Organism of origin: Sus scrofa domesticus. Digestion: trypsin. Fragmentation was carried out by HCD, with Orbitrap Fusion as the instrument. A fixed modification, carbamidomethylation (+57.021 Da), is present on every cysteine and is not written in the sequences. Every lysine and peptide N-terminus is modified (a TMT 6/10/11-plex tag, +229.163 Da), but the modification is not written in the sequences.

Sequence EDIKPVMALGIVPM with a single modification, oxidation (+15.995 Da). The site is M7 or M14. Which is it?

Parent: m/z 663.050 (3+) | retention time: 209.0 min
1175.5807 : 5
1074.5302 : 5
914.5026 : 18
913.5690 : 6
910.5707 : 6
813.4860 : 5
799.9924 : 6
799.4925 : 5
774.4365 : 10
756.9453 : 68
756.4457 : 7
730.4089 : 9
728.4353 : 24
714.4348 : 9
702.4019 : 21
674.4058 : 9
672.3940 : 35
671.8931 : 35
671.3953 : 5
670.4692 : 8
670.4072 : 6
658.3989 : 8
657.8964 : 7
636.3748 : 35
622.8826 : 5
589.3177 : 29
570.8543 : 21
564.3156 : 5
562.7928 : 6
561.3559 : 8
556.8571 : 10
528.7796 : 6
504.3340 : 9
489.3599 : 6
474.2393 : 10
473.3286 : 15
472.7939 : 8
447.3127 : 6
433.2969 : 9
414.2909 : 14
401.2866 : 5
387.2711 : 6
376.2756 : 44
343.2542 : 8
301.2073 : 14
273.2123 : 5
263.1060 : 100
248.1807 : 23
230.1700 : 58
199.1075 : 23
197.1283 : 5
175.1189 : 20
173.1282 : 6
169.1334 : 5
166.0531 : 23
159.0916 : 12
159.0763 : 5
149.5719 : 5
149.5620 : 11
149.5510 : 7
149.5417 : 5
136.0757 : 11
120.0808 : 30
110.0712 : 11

For y2 at 263.1060, b8²⁺ at 671.8931 and b10²⁺ at 756.9453, M14 gives a match and placement on M7 gives none. The answer is M14, corresponding to EDIKPVMALGIVPM[+15.9949].

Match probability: 0.98
Peak identities: y1 +M[+15.9949] (166.05), y2 +P (263.11), b2 +ED (474.24), b4²⁺ +IK (472.79), b6²⁺ +PV (570.85), b7²⁺ +M (636.37), b8²⁺ +A (671.89), b9²⁺ +L (728.44), b10²⁺ +G (756.95), b11²⁺ +I (813.49), y2-CH4SO (199.11), intact tag (230.17), b8²⁺ isotope (672.39)